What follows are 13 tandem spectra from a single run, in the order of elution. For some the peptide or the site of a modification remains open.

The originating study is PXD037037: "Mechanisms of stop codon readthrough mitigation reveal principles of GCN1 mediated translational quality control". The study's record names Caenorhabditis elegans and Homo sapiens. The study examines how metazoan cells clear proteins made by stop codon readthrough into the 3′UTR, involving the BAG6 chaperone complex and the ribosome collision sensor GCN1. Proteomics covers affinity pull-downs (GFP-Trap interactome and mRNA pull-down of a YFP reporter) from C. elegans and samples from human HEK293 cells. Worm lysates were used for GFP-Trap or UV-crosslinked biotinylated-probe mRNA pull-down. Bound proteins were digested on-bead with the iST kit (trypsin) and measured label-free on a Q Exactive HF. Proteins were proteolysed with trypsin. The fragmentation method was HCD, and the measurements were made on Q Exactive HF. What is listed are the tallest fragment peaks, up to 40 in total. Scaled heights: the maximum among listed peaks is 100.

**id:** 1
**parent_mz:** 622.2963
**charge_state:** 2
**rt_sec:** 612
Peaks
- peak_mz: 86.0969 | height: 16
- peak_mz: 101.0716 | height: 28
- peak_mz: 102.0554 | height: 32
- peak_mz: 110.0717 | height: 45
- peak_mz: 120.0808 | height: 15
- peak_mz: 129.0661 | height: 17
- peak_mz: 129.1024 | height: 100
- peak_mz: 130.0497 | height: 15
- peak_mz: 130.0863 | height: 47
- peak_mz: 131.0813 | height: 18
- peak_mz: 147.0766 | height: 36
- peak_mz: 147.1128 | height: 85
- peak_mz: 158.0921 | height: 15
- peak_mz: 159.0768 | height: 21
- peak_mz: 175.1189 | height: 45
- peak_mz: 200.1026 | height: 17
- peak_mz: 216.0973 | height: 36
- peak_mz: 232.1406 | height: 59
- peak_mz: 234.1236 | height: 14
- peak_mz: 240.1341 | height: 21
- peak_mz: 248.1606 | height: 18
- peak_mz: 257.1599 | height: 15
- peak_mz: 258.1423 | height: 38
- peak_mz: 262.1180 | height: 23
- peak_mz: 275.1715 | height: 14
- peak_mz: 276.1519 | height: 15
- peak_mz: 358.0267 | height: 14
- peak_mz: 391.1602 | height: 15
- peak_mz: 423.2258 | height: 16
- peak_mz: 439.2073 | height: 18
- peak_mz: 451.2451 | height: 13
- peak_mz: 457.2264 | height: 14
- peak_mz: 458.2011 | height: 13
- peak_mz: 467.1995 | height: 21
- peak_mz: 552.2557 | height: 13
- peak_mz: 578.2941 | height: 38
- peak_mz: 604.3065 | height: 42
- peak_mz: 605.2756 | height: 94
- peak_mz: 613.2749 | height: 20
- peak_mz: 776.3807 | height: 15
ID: TNNHIEEEQK as its M+2 isotope, probability 0.80 or other, probability 0.20
Peak labels: [(86.0969, "L/I immonium"), (101.0716, "Q immonium"), (102.0554, "E immonium"), (110.0717, "H immonium"), (129.1024, "y1-18"), (130.0863, "y1-17"), (147.1128, "y1"), (216.0973, "b2"), (257.1599, "y2-18"), (258.1423, "y2-17"), (275.1715, "y2"), (439.2073, "a4"), (467.1995, "b4")]

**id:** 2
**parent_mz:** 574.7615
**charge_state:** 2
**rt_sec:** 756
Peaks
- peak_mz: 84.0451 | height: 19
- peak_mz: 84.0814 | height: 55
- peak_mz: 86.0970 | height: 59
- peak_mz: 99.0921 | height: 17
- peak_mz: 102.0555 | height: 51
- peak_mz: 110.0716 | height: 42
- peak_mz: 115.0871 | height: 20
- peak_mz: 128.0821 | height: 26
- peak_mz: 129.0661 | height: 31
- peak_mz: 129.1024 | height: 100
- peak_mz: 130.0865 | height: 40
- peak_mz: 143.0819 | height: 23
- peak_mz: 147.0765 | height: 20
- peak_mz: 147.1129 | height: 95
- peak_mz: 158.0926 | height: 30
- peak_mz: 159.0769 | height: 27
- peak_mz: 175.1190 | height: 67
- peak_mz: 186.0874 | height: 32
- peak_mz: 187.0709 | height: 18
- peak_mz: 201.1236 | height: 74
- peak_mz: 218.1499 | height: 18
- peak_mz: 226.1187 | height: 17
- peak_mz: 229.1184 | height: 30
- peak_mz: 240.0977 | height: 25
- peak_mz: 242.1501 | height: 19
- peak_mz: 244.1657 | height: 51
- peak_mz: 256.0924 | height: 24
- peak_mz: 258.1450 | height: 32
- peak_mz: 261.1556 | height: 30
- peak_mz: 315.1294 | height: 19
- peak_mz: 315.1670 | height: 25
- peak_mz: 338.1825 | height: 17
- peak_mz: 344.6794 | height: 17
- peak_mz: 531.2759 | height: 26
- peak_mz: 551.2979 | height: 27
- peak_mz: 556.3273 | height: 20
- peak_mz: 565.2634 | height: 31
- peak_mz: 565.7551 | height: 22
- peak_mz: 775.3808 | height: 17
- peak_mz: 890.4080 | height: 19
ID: EQDSHNVYR as its M+1 isotope, probability 0.99
Bond coverage: 6 of 8
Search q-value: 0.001
Protein: Ribosome biogenesis protein NOP53 (Y39B6A.33, Q9NEU5)
Order not fixed by the main ion series: E1-Q2, N6-V7
Peak labels: [(84.0451, "E-18 immonium"), (102.0555, "a1"), (110.0716, "H immonium"), (158.0926, "y1-17"), (175.1190, "y1"), (240.0977, "b2-18"), (338.1825, "y2"), (344.6794, "y5^2"), (551.2979, "y4"), (565.2634, "p-18^2"), (565.7551, "p-17^2"), (775.3808, "y6"), (890.4080, "y7")]

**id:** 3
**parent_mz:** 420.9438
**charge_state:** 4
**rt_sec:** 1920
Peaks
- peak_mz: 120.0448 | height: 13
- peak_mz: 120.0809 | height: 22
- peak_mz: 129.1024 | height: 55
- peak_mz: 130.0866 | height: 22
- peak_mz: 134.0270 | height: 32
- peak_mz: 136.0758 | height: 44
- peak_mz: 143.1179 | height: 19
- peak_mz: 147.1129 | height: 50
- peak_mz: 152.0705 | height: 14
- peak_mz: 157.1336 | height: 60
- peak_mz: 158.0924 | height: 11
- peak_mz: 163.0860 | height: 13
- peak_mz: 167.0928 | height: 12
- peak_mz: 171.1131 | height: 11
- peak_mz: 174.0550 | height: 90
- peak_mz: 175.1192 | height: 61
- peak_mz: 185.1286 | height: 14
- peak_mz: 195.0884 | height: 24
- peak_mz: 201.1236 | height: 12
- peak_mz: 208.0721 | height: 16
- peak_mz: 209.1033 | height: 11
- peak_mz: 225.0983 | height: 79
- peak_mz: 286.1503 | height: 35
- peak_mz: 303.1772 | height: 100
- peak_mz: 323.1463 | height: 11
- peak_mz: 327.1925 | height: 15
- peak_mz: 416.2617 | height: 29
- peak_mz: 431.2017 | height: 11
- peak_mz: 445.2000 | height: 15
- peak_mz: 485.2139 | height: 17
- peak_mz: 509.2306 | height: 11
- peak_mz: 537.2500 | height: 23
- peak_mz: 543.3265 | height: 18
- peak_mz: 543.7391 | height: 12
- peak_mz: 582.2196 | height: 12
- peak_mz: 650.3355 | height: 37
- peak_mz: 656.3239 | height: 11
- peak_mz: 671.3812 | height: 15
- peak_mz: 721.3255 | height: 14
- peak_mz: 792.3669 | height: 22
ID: no reliable match

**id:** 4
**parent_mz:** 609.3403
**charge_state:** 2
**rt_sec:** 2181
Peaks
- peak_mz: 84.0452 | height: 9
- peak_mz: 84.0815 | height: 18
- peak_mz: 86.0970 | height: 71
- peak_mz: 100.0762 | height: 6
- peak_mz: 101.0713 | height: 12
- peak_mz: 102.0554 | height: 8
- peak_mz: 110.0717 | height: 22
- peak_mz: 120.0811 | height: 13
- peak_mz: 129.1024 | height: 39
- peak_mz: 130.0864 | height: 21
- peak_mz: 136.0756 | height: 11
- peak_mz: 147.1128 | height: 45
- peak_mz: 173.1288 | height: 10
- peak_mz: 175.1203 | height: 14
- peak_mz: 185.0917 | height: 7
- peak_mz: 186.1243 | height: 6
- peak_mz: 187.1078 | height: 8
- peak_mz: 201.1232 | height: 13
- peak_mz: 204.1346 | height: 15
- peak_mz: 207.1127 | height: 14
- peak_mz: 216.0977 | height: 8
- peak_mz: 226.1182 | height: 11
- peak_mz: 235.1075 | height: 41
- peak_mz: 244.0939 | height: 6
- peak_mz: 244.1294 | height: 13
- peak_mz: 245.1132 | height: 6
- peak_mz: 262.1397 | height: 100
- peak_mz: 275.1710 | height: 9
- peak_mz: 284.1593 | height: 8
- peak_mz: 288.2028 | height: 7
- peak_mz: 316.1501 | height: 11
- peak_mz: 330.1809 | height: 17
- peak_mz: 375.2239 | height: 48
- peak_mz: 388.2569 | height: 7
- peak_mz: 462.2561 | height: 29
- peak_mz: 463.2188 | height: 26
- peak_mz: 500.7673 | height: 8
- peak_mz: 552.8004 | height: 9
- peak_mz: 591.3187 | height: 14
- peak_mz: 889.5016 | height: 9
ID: ISQSEK[+58.0055]VIAGK, probability 0.70 or other, probability 0.30
Peak labels: [(84.0452, "E-18 immonium"), (84.0815, "K-17 immonium"), (86.0970, "L/I immonium"), (101.0713, "Q immonium"), (102.0554, "E immonium"), (129.1024, "y1-18"), (130.0864, "y1-17"), (147.1128, "y1"), (173.1288, "a2"), (186.1243, "y2-18"), (187.1078, "y2-17"), (201.1232, "b2"), (204.1346, "y2"), (275.1710, "y3"), (388.2569, "y4"), (500.7673, "y9-17^2"), (552.8004, "y10^2"), (889.5016, "y8")]

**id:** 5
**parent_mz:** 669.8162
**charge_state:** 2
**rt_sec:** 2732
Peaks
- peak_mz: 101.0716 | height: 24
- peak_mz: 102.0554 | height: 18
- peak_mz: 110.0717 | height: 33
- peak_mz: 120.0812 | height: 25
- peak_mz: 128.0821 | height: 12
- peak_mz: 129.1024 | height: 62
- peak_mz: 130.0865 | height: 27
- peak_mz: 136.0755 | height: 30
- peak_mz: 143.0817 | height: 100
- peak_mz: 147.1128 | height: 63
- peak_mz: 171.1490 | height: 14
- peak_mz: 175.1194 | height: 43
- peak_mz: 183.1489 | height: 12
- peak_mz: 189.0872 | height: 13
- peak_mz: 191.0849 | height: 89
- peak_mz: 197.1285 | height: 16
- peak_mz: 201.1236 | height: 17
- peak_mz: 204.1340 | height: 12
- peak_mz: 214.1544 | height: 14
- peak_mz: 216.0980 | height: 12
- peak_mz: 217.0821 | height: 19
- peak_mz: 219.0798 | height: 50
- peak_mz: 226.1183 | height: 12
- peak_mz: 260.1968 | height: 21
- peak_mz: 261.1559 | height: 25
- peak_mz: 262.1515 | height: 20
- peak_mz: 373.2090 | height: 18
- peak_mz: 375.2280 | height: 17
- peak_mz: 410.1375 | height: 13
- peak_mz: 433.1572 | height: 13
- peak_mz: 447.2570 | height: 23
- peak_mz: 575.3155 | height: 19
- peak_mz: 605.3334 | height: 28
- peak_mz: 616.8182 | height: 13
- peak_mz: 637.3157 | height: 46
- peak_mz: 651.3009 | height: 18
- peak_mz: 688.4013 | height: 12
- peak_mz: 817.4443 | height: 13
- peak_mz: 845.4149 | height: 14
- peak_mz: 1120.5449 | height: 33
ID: SMSSEEIQSVNK, probability 0.99
Bond coverage: 7 of 11
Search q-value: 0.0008
Protein: PUA domain-containing protein (C11D2.7, Q8MXH7)
Order not fixed by the main ion series: S1-M2, S3-E5, S9-V10
Peak labels: [(101.0716, "Q immonium"), (102.0554, "E immonium"), (129.1024, "y1-18"), (130.0865, "y1-17"), (147.1128, "y1"), (191.0849, "a2"), (219.0798, "b2"), (261.1559, "y2"), (433.1572, "int(SSEE)"), (447.2570, "y4"), (575.3155, "y5"), (688.4013, "y6"), (817.4443, "y7"), (1120.5449, "y10")]

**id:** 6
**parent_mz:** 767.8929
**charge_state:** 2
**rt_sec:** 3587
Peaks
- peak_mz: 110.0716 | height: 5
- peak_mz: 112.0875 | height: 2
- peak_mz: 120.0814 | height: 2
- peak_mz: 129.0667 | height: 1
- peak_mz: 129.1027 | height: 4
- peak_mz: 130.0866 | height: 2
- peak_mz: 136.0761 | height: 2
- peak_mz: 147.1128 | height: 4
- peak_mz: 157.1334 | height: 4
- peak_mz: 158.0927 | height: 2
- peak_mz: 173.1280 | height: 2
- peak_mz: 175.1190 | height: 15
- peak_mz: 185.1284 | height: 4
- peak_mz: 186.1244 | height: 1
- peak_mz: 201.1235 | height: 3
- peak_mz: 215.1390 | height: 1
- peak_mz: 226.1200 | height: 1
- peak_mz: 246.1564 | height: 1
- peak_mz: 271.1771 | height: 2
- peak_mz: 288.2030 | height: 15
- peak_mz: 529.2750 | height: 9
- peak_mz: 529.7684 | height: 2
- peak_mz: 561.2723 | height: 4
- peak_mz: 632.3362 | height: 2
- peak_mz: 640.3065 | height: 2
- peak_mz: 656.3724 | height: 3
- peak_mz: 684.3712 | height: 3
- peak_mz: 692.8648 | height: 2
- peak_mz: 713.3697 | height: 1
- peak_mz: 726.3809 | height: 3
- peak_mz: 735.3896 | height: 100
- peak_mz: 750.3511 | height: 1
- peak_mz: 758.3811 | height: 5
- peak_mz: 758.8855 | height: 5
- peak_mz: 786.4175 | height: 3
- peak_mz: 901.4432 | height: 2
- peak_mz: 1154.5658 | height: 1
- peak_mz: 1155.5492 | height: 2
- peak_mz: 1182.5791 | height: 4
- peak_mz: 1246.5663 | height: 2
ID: ALLDRDAM[+15.9949]SQELR as its M+1 isotope, probability 0.99
Bond coverage: 6 of 12
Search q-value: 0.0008
Protein: Myosin-11 (nmy-1, Q20641)
Order not fixed by the main ion series: A1-L2, L3-D4, R5-D6, A7-M8, S9-E11
Peak labels: [(112.0875, "R-17 immonium"), (157.1334, "a2"), (158.0927, "y1-17"), (175.1190, "y1"), (185.1284, "b2"), (271.1771, "y2-17"), (288.2030, "y2"), (529.2750, "y9-64^2"), (561.2723, "y9^2"), (632.3362, "y5"), (656.3724, "a6"), (684.3712, "b6"), (735.3896, "p-64^2"), (758.3811, "p-18^2"), (758.8855, "p-18^2 isotope"), (901.4432, "y8-64"), (1182.5791, "b11-64"), (1246.5663, "b11")]

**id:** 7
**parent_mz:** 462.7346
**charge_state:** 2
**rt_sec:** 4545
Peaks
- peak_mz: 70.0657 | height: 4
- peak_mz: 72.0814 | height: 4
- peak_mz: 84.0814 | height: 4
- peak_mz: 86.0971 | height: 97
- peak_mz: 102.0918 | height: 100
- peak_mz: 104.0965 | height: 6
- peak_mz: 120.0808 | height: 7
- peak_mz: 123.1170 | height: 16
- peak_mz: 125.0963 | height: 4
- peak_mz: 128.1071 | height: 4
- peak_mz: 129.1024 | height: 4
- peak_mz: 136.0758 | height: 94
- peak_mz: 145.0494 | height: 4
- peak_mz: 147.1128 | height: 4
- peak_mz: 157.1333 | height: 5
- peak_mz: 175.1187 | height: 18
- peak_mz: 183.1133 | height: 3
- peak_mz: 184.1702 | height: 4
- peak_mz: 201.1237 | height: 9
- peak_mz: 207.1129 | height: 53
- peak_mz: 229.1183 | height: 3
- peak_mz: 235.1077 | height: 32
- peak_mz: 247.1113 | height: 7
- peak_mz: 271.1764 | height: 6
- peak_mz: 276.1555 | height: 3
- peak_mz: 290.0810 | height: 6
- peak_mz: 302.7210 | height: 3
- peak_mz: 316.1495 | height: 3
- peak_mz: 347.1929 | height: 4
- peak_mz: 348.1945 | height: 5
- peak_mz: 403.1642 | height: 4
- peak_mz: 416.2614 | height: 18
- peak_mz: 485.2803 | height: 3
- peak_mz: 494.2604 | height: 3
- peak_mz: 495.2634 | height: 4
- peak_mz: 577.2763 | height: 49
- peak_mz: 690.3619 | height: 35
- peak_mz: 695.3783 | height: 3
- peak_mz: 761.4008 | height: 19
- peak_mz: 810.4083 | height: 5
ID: not identified

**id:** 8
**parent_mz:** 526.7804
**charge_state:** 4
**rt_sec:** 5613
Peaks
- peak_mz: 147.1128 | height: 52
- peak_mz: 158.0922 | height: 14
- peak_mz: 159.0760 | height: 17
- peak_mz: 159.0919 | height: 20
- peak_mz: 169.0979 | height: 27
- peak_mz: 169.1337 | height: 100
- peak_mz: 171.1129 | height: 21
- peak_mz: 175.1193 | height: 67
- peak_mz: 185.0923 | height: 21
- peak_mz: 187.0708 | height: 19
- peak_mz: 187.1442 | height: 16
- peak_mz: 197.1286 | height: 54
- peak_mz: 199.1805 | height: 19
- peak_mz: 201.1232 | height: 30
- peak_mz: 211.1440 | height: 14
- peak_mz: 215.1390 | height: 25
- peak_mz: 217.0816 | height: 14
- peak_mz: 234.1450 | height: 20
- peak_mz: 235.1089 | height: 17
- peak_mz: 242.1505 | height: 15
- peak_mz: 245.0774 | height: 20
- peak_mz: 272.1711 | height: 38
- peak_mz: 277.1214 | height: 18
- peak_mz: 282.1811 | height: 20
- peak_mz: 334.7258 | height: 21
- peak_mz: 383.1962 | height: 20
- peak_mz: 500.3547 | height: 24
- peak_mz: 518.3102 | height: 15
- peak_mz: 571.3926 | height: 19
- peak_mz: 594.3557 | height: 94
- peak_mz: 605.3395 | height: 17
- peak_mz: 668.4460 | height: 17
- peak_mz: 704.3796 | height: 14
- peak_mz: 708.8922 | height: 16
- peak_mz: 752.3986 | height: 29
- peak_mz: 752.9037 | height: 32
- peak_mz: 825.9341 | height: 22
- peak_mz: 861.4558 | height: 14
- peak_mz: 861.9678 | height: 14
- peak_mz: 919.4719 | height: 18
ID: PVADAFSNDPERHPALLVR, probability 0.99
Bond coverage: 10 of 18
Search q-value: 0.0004
Protein: sulfite oxidase (suox-1, Q9XTQ8)
Order not fixed by the main ion series: P1-V2, A3-D4, N8-D9, P10-H13, L16-V18
Peak labels: [(158.0922, "y1-17"), (159.0760, "int(AD-28)"), (169.0979, "int(PA)"), (169.1337, "a2"), (171.1129, "int(VA)"), (175.1193, "y1"), (187.0708, "int(AD)"), (197.1286, "b2"), (235.1089, "int(FS)"), (282.1811, "int(PAL)"), (334.7258, "y6^2"), (383.1962, "b4"), (500.3547, "y4"), (571.3926, "y5"), (594.3557, "y10^2"), (668.4460, "y6"), (708.8922, "y12^2"), (752.3986, "y13^2"), (752.9037, "y13^2 isotope"), (825.9341, "y14^2"), (861.4558, "y15^2")]

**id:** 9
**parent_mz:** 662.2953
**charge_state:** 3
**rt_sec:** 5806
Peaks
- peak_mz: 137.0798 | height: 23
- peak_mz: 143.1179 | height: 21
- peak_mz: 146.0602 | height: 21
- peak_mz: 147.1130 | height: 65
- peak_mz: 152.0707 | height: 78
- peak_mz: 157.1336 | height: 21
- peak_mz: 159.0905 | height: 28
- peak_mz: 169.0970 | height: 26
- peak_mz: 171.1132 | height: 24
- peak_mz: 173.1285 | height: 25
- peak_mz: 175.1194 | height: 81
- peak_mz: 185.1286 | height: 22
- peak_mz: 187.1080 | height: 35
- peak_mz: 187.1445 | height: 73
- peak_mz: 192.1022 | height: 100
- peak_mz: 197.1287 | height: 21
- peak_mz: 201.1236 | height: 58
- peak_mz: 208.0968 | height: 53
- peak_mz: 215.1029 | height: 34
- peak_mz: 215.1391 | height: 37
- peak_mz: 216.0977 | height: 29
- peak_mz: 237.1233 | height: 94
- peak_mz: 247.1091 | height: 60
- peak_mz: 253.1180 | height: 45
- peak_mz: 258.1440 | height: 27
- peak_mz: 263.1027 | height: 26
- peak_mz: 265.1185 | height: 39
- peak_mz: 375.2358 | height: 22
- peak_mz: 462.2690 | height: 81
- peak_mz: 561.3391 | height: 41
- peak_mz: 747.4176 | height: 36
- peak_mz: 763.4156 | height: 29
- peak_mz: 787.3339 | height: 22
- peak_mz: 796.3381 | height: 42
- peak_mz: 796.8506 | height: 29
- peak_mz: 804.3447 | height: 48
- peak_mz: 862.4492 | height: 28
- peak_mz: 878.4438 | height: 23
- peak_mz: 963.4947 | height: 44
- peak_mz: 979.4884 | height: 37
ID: YTITDDC[+57.0215]H[+15.9949]TDWVSTVR, probability 0.40 or YTITDDC[+57.0215]HTDW[+15.9949]VSTVR, probability 0.30 or other, probability 0.30
Too few site-determining ions to place the modification firmly.
Peak labels for the first candidate: [(159.0905, "W immonium"), (175.1194, "y1"), (237.1233, "a2"), (247.1091, "b2-18"), (265.1185, "b2"), (375.2358, "y3"), (462.2690, "y4"), (561.3391, "y5"), (747.4176, "y6"), (804.3447, "y13^2"), (862.4492, "y7"), (963.4947, "y8")]

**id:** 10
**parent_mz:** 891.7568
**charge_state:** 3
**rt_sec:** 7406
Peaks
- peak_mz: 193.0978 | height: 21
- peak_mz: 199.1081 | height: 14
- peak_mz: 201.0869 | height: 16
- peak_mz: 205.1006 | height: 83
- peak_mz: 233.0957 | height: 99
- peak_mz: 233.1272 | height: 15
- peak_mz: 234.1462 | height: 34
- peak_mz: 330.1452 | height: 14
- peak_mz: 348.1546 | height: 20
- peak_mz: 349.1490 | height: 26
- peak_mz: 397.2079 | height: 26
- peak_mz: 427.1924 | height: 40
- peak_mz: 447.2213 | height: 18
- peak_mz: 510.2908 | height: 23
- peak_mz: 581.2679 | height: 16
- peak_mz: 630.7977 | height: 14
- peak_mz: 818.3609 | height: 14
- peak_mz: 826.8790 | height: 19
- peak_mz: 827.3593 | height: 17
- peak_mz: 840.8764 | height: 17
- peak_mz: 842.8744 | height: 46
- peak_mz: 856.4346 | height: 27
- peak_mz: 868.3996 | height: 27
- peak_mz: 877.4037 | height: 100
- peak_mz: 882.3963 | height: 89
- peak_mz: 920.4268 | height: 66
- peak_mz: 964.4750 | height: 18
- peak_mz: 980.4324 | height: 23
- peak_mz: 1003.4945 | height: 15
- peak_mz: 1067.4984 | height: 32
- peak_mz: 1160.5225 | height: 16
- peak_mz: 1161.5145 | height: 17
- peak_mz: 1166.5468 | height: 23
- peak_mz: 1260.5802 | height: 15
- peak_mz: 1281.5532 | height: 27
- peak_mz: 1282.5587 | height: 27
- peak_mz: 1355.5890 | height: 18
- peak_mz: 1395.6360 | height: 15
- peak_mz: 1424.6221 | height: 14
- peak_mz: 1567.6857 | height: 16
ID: TMIPSYVTSNSPNNVFPTYM[+15.9949]QHK as its M+1 isotope, probability 0.50 or other, probability 0.50
Peak labels: [(205.1006, "a2"), (233.0957, "b2"), (330.1452, "int(PSY-18)"), (348.1546, "int(PSY)"), (447.2213, "int(PSYV)"), (856.4346, "y7-64"), (920.4268, "y7"), (1003.4945, "y8-64"), (1067.4984, "y8"), (1166.5468, "y9"), (1260.5802, "b12-18")]

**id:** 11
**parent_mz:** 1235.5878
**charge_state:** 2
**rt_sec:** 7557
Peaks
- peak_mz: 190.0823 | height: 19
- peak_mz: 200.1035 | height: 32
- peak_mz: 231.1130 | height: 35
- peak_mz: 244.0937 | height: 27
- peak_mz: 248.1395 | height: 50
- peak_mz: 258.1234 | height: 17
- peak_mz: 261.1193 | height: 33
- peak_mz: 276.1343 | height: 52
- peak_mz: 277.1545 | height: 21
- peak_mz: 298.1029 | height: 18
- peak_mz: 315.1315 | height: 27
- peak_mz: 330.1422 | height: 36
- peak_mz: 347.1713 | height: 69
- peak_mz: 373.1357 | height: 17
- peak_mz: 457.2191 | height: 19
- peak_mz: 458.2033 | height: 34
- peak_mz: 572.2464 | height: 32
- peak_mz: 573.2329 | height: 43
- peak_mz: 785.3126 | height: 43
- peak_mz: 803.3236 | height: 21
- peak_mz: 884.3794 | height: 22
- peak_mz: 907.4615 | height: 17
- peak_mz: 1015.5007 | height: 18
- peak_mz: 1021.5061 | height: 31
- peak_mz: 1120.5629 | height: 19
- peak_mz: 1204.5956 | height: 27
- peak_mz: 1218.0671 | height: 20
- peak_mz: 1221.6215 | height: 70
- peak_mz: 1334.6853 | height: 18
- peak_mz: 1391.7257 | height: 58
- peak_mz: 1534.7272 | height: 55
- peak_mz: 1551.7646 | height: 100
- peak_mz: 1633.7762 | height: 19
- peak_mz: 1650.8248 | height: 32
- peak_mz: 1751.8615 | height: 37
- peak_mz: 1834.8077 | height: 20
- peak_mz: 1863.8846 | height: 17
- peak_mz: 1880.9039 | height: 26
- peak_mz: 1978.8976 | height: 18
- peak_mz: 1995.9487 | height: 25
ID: QFAQDETVC[+57.0215]GITVNRDVYLAGN, probability 0.99
Bond coverage: 13 of 21
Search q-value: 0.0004
Protein: Lysozyme-like protein 7 (lys-7, O16202)
Order not fixed by the main ion series: Q1-F2, G10-I11, T12-V13, R15-L19, G21-N22
Peak labels: [(190.0823, "y2"), (200.1035, "int(AQ)"), (244.0937, "y3-17"), (248.1395, "a2"), (258.1234, "b2-18"), (261.1193, "y3"), (276.1343, "b2"), (277.1545, "int(YL)"), (315.1315, "int(AQD)"), (330.1422, "b3-17"), (347.1713, "b3"), (373.1357, "int(QDE)"), (457.2191, "b4-18"), (458.2033, "b4-17"), (572.2464, "b5-18"), (573.2329, "b5-17"), (803.3236, "b7-17"), (907.4615, "y8"), (1021.5061, "y9"), (1204.5956, "y11-17"), (1221.6215, "y11"), (1391.7257, "y13"), (1534.7272, "y14-17"), (1551.7646, "y14"), (1650.8248, "y15"), (1751.8615, "y16"), (1863.8846, "y17-17"), (1880.9039, "y17"), (1995.9487, "y18")]

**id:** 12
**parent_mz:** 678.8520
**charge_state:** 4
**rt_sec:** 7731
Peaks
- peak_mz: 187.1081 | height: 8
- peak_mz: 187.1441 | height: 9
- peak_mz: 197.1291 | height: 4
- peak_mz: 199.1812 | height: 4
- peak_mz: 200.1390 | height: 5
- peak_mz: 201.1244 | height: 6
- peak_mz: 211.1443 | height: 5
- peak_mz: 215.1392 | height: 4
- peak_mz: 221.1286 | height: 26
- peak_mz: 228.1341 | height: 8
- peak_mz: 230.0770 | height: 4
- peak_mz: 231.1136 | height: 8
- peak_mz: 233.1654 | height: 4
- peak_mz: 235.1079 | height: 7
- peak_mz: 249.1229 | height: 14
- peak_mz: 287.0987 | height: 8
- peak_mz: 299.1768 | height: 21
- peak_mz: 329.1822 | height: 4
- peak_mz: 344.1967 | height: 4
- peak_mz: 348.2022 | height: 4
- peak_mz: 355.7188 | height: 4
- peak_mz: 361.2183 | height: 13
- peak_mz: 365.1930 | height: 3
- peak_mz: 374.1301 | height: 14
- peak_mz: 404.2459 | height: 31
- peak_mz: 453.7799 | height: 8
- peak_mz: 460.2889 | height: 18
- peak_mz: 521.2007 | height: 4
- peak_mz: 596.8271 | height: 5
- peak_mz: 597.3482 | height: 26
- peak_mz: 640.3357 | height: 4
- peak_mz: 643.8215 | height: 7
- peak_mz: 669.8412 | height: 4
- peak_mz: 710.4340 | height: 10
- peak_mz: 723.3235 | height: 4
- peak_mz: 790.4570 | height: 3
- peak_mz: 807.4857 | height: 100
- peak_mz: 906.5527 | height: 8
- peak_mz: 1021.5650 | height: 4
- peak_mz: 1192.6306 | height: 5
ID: FTINLHSK[+58.0055]TADFSGNDVPLHVSVR, probability 0.35 or other, probability 0.65
Peak labels: [(187.1081, "int(VS)"), (187.1441, "int(TI-28)"), (197.1291, "int(VP)"), (200.1390, "int(IN-28)"), (211.1443, "int(PL)"), (215.1392, "int(TI)"), (221.1286, "a2"), (228.1341, "int(IN)"), (230.0770, "int(ND)"), (231.1136, "b2-18"), (235.1079, "int(FS)"), (249.1229, "b2"), (287.0987, "int(GND)"), (299.1768, "y5^2"), (329.1822, "int(TIN)"), (344.1967, "b3-18"), (348.2022, "int(PLH)"), (355.7188, "y6^2"), (361.2183, "y3"), (365.1930, "int(NLH)"), (374.1301, "int(SGND)"), (404.2459, "y7^2"), (453.7799, "y8^2"), (460.2889, "y4"), (596.8271, "y11^2"), (597.3482, "y5"), (640.3357, "y12^2"), (643.8215, "b11^2"), (710.4340, "y6"), (790.4570, "y7-17"), (807.4857, "y7"), (906.5527, "y8"), (1021.5650, "y9"), (1192.6306, "y11")]

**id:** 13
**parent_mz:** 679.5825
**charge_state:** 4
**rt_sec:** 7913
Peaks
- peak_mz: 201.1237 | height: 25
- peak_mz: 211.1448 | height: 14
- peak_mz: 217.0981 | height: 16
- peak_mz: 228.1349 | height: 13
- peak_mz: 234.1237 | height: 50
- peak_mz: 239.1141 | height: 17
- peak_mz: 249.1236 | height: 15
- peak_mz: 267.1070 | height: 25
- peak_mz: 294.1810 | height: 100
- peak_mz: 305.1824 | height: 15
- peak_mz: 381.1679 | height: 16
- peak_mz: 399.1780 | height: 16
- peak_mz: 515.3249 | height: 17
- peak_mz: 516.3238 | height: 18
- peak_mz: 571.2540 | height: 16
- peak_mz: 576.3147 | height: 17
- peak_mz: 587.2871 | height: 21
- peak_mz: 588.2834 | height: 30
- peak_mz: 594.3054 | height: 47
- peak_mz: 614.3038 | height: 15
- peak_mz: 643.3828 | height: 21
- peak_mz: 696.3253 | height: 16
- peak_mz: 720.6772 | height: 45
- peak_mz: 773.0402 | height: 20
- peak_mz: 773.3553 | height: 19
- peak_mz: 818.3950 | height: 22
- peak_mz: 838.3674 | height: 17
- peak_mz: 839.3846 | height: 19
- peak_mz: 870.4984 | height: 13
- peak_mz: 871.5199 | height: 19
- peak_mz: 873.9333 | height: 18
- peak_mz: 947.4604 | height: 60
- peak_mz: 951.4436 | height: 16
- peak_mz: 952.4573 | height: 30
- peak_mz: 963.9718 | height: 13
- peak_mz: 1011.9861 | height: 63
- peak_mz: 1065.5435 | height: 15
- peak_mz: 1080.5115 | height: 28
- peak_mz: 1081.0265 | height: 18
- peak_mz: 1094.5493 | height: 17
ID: NFHEFLLETDRYERPPFNDFK as its M+1 isotope, probability 0.55 or other, probability 0.45
Peak labels: [(234.1237, "a2"), (294.1810, "y2"), (381.1679, "b3-18"), (399.1780, "b3"), (571.2540, "int(PPFND)"), (818.3950, "y19^3"), (839.3846, "b13-17^2"), (963.9718, "y15^2"), (1011.9861, "y16-17^2")]